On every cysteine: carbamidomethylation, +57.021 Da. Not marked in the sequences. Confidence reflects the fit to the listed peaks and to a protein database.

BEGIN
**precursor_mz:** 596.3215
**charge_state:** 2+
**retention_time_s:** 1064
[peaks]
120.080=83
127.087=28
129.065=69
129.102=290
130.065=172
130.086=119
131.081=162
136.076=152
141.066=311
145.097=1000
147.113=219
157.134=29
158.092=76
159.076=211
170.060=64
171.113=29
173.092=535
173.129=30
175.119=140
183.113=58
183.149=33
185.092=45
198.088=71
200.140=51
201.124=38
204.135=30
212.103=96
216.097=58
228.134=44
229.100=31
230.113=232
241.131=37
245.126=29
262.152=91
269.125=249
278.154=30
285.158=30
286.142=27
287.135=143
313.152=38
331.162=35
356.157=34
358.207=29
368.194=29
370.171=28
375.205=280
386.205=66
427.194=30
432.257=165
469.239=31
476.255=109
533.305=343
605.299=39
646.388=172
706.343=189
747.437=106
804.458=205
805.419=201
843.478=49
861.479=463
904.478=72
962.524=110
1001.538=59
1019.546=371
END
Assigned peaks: {"internal AG": 129.065, "internal GT-CO": 131.081, "internal GT-H2O": 141.066, "a2": 145.097, "y1-NH3": 158.092, "internal GT": 159.076, "internal GI": 171.113, "b2": 173.092, "internal IS-CO": 173.129, "y1": 175.119, "internal IS-H2O": 183.113, "internal GTG-H2O": 198.088, "internal IS": 201.124, "b3-H2O": 212.103, "internal GTG": 216.097, "b3": 230.113, "y2-NH3": 245.126, "y2": 262.152, "internal AGTG": 287.135, "b4-H2O": 313.152, "b4": 331.162, "y3-NH3": 358.207, "b5-H2O": 370.171, "b6-H2O": 427.194, "y4": 432.257, "y5": 533.305, "y6": 646.388, "y7": 747.437, "y8": 804.458, "y9": 861.479, "y10": 962.524, "y11-H2O": 1001.538, "y11": 1019.546}
ID: TAGTGGTITGISR (prob. 99%)
Elemental formula: C48H86N16O19 | Error: +2.5 ppm | Bond coverage: 10 of 12 | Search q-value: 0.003 | Protein match: Cystathionine beta-synthase (CBS, A0A8V0Y6C9) | Location: 282-294 | Precursor neutral mass: 1190.628 Da

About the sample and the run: The proteins underwent trypsin digestion. How were the spectra acquired? On Q Exactive HF, using HCD.